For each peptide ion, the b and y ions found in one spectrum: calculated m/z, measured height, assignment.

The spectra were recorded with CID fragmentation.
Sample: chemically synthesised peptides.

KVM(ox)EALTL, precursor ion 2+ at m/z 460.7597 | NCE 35
1. m=132.102 i=2 [y1]
2. m=233.150 i=57 [y2]
3. m=346.234 i=10 [y3]
4. m=375.206 i=10 [b3]
5. m=395.212 i=26 [b7^2+]
6. m=417.271 i=5 [y4]
7. m=504.249 i=5 [b4]
8. m=546.313 i=10 [y5]
9. m=575.286 i=14 [b5]
10. m=688.370 i=100 [b6]
11. m=693.349 i=5 [y6]
12. m=789.417 i=79 [b7]
13. m=792.417 i=14 [y7]

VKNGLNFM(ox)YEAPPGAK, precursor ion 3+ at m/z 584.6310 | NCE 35
1. m=186.616 i=1 [y4^2+]
2. m=218.150 i=2 [y2]
3. m=228.171 i=2 [b2]
4. m=235.142 i=6 [y5^2+]
5. m=256.663 i=1 [b5^2+]
6. m=270.661 i=4 [y6^2+]
7. m=275.171 i=2 [y3]
8. m=313.685 i=2 [b6^2+]
9. m=335.182 i=1 [y7^2+]
10. m=342.214 i=8 [b3]
11. m=372.224 i=11 [y4]
12. m=387.219 i=7 [b7^2+]
13. m=399.235 i=5 [b4]
14. m=416.714 i=42 [y8^2+]
15. m=460.737 i=77 [b8^2+]
16. m=469.277 i=95 [y5]
17. m=490.231 i=36 [y9^2+]
18. m=512.319 i=16 [b5]
19. m=540.314 i=100 [y6]
20. m=542.268 i=59 [b9^2+]
21. m=563.766 i=66 [y10^2+]
22. m=606.790 i=65 [b10^2+]
23. m=620.787 i=6 [y11^2+]
24. m=626.362 i=20 [b6]
25. m=642.308 i=100 [b11^2+]
26. m=669.357 i=66 [y7]
27. m=677.329 i=5 [y12^2+]
28. m=690.834 i=6 [b12^2+]
29. m=705.840 i=15 [y13^2+]
30. m=739.361 i=6 [b13^2+]
31. m=762.861 i=6 [y14^2+]
32. m=767.872 i=5 [b14^2+]
33. m=773.430 i=24 [b7]
34. m=803.390 i=17 [b15^2+]
35. m=826.909 i=4 [y15^2+]
36. m=832.420 i=76 [y8]
37. m=920.466 i=22 [b8]
38. m=979.455 i=5 [y9]
39. m=1083.529 i=2 [b9]

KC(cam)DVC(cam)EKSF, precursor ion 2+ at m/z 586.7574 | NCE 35
1. m=166.086 i=4 [y1]
2. m=253.118 i=35 [y2]
3. m=289.133 i=10 [b2]
4. m=381.213 i=17 [y3]
5. m=404.160 i=19 [b3]
6. m=442.695 i=2 [y7^2+]
7. m=460.702 i=19 [b7^2+]
8. m=503.228 i=29 [b4]
9. m=504.218 i=100 [b8^2+]
10. m=510.256 i=15 [y4]
11. m=522.710 i=15 [y8^2+]
12. m=663.259 i=23 [b5]
13. m=670.286 i=21 [y5]
14. m=769.355 i=27 [y6]
15. m=792.302 i=67 [b6]
16. m=884.382 i=23 [y7]
17. m=920.396 i=94 [b7]
18. m=1007.428 i=6 [b8]
19. m=1044.412 i=77 [y8]

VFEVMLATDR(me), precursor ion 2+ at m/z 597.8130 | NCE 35
1. m=189.135 i=4 [y1]
2. m=247.144 i=26 [b2]
3. m=304.162 i=18 [y2]
4. m=360.689 i=2 [y6^2+]
5. m=376.187 i=30 [b3]
6. m=405.209 i=66 [y3]
7. m=410.223 i=2 [y7^2+]
8. m=474.745 i=5 [y8^2+]
9. m=475.255 i=40 [b4]
10. m=476.246 i=100 [y4]
11. m=548.279 i=7 [y9^2+]
12. m=589.330 i=84 [y5]
13. m=606.296 i=11 [b5]
14. m=719.380 i=77 [b6]
15. m=720.371 i=88 [y6]
16. m=790.417 i=54 [b7]
17. m=819.439 i=41 [y7]
18. m=891.464 i=16 [b8]
19. m=948.482 i=58 [y8]
20. m=1006.491 i=4 [b9]
21. m=1095.550 i=1 [y9]

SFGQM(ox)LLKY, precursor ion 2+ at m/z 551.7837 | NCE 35
1. m=182.081 i=18 [y1]
2. m=235.108 i=13 [b2]
3. m=292.129 i=4 [b3]
4. m=310.176 i=66 [y2]
5. m=342.193 i=1 [y5^2+]
6. m=420.188 i=3 [b4]
7. m=423.260 i=11 [y3]
8. m=434.733 i=5 [y7^2+]
9. m=461.247 i=23 [b8^2+]
10. m=508.268 i=6 [y8^2+]
11. m=536.344 i=7 [y4]
12. m=567.223 i=5 [b5]
13. m=680.307 i=10 [b6]
14. m=683.380 i=7 [y5]
15. m=793.391 i=100 [b7]
16. m=811.438 i=4 [y6]
17. m=868.460 i=59 [y7]
18. m=921.486 i=42 [b8]

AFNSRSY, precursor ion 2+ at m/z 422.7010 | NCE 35
1. m=182.081 i=5 [y1]
2. m=219.113 i=33 [b2]
3. m=269.113 i=7 [y2]
4. m=313.648 i=2 [y5^2+]
5. m=333.156 i=5 [b3]
6. m=387.182 i=8 [y6^2+]
7. m=512.246 i=17 [y4]
8. m=576.289 i=8 [b5]
9. m=626.289 i=100 [y5]
10. m=663.321 i=11 [b6]
11. m=773.358 i=1 [y6]

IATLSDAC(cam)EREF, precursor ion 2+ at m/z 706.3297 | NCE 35
1. m=286.176 i=9 [b3]
2. m=295.129 i=2 [y2]
3. m=399.260 i=5 [b4]
4. m=451.230 i=19 [y3]
5. m=486.292 i=4 [b5]
6. m=507.203 i=4 [y8^2+]
7. m=559.269 i=20 [b10^2+]
8. m=563.745 i=3 [y9^2+]
9. m=580.273 i=12 [y4]
10. m=601.319 i=13 [b6]
11. m=614.269 i=33 [y10^2+]
12. m=623.790 i=100 [b11^2+]
13. m=649.788 i=5 [y11^2+]
14. m=672.356 i=7 [b7]
15. m=740.303 i=27 [y5]
16. m=811.340 i=23 [y6]
17. m=832.387 i=4 [b8]
18. m=926.367 i=38 [y7]
19. m=961.430 i=8 [b9]
20. m=1013.399 i=65 [y8]
21. m=1117.531 i=23 [b10]
22. m=1126.483 i=15 [y9]
23. m=1227.531 i=16 [y10]
24. m=1246.573 i=4 [b11]
25. m=1298.568 i=2 [y11]

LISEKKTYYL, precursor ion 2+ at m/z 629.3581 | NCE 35
1. m=227.175 i=17 [b2]
2. m=295.165 i=18 [y2]
3. m=314.207 i=4 [b3]
4. m=408.237 i=5 [y6^2+]
5. m=443.250 i=4 [b4]
6. m=458.229 i=2 [y3]
7. m=472.758 i=1 [y7^2+]
8. m=482.279 i=4 [b8^2+]
9. m=516.274 i=100 [y8^2+]
10. m=559.276 i=2 [y4]
11. m=563.811 i=37 [b9^2+]
12. m=571.345 i=3 [b5]
13. m=572.816 i=51 [y9^2+]
14. m=687.371 i=15 [y5]
15. m=699.440 i=6 [b6]
16. m=800.488 i=8 [b7]
17. m=815.466 i=22 [y6]
18. m=944.509 i=7 [y7]
19. m=963.551 i=20 [b8]
20. m=1031.541 i=69 [y8]
21. m=1126.614 i=2 [b9]
22. m=1144.625 i=2 [y9]

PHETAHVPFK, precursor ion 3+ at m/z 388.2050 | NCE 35
1. m=147.113 i=10 [y1]
2. m=235.119 i=22 [b2]
3. m=245.655 i=11 [y4^2+]
4. m=294.181 i=11 [y2]
5. m=314.184 i=20 [y5^2+]
6. m=337.156 i=100 [b6^2+]
7. m=349.703 i=4 [y6^2+]
8. m=364.162 i=3 [b3]
9. m=391.234 i=5 [y3]
10. m=400.227 i=4 [y7^2+]
11. m=435.217 i=8 [b8^2+]
12. m=464.748 i=18 [y8^2+]
13. m=465.209 i=13 [b4]
14. m=490.302 i=25 [y4]
15. m=508.751 i=23 [b9^2+]
16. m=533.277 i=65 [y9^2+]
17. m=536.246 i=10 [b5]
18. m=627.361 i=3 [y5]
19. m=673.305 i=16 [b6]
20. m=772.374 i=9 [b7]
21. m=799.446 i=2 [y7]